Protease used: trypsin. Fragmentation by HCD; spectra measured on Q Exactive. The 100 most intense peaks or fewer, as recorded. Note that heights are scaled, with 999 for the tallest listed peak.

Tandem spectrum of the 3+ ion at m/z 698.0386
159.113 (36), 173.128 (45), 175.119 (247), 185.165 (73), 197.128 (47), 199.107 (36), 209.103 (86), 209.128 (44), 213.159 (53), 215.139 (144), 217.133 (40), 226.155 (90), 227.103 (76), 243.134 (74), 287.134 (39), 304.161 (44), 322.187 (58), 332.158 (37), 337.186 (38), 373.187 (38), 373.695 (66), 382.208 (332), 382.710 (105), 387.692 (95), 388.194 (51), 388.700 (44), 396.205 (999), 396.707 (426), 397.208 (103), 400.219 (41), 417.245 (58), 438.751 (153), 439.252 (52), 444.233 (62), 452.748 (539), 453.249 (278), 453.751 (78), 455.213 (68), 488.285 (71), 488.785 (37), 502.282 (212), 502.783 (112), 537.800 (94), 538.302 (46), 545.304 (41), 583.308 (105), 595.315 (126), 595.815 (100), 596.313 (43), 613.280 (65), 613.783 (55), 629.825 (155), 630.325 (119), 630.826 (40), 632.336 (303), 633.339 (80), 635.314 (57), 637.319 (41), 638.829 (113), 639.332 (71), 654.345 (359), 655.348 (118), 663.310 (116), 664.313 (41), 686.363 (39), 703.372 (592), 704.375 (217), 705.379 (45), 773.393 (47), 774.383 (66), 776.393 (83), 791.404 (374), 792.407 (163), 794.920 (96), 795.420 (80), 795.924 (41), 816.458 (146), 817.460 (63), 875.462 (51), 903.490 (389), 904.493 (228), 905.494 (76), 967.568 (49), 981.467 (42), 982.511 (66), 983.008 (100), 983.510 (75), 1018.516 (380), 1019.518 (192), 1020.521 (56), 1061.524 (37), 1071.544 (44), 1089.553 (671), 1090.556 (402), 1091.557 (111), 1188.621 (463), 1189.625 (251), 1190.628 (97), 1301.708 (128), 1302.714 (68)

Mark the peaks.
396.21 (b7++), 1089.55 (y10), 703.37 (y6), 452.75 (b8++), 1188.62 (y11), 396.71 (b7++ 13C), 1090.56 (y10 13C), 903.49 (y8), 1018.52 (y9), 791.40 (b7), 654.35 (b6), 632.34 (y5), 453.25 (b8++ 13C), 1189.63 (y11 13C), 175.12 (y1), 904.49 (y8 13C), 704.38 (y6 13C), 502.28 (b9++), 1019.52 (y9 13C), 792.41 (b7 13C), 629.83 (b12-H2O++), 816.46 (y7), 215.14 (int(EL-CO)), 1301.71 (y12), 595.32 (b11++), 630.33 (b12-H2O++ 13C), 655.35 (b6 13C), 663.31 (int(PELDAH)), 638.83 (b12++), 502.78 (b9++ 13C), 1091.56 (y10 13C2), 583.31 (b5), 397.21 (b7++ 13C2), 983.01 (y18++ 13C), 595.82 (b11++ 13C), 1190.63 (y11 13C2), 387.69 (b7-NH3++), 537.80 (b10++), 226.16 (b2), 209.10 (int(AH)), 633.34 (y5 13C), 453.75 (b8++ 13C2), 905.49 (y8 13C2), 227.10 (int(PE)), 983.51 (y18++ 13C2), 243.13 (int(EL)), 185.17 (int(LV-CO)), 639.33 (b12++ 13C), 1302.71 (y12 13C), 455.21 (int(PELD)), 774.38 (b7-NH3), 982.51 (y18++), 817.46 (y7 13C), 444.23 (b8-NH3++), 322.19 (int(AHL)), 417.25 (y3), 1020.52 (y9 13C2), 213.16 (int(LV)), 388.19 (b7-NH3++ 13C), 773.39 (b7-H2O), 538.30 (b10++ 13C), 705.38 (y6 13C2), 304.16 (y2), 1071.54 (y10-H2O), 209.13 (y3++), 596.31 (b11++ 13C2), 637.32 (b6-NH3), 545.30 (y4), 400.22 (y3-NH3), 664.31 (int(PELDAH) 13C), 630.83 (b12-H2O++ 13C2), 686.36 (b13-H2O++), 287.13 (y2-NH3), 337.19 (b3-H2O), 199.11 (int(PE-CO))

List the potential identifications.
- KPELDAHLVADSIASQLER 99%

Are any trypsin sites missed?
The peptide contains none.

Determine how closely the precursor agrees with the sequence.
Using the theoretical m/z of 698.0393, one obtains an error of -1.0 ppm.